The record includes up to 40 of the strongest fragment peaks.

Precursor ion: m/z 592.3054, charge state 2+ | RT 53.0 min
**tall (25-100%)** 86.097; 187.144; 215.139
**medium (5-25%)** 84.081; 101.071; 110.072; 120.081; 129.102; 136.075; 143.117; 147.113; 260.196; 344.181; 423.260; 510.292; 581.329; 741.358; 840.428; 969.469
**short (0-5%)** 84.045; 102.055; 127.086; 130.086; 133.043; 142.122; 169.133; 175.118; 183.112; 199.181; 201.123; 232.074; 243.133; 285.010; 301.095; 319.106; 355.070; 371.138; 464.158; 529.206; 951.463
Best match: TLEVC[+57.0215]ASYLK (prob. 99%)
PTMs: carbamidomethylation on C5
Elemental formula: C52H86N12O17S
Matched intensity: 82%
Precursor neutral mass: 1182.596 Da
Explained peaks: 187.144 [a2] | 215.139 [b2] | 86.097 [L/I immonium] | 969.469 [y8] | 840.428 [y7] | 741.358 [y6] | 129.102 [y1-H2O] | 147.113 [y1] | 84.081 [K-NH3 immonium] | 581.329 [y5] | 344.181 [b3] | 510.292 [y4] | 136.075 [Y immonium] | 260.196 [y2] | 423.260 [y3] | 130.086 [y1-NH3] | 951.463 [y8-H2O] | 84.045 [E-H2O immonium] | 243.133 [int. LE] | 133.043 [C(cam) immonium] | 319.106 [int. C[+57.0215]AS] | 102.055 [E immonium] | 232.074 [int. C[+57.0215]A] | 301.095 [int. C[+57.0215]AS-H2O]

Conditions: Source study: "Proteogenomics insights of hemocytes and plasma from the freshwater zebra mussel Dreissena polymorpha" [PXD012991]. Species: Dreissena polymorpha. The sample was digested using trypsin. Note that the instrument was Q Exactive.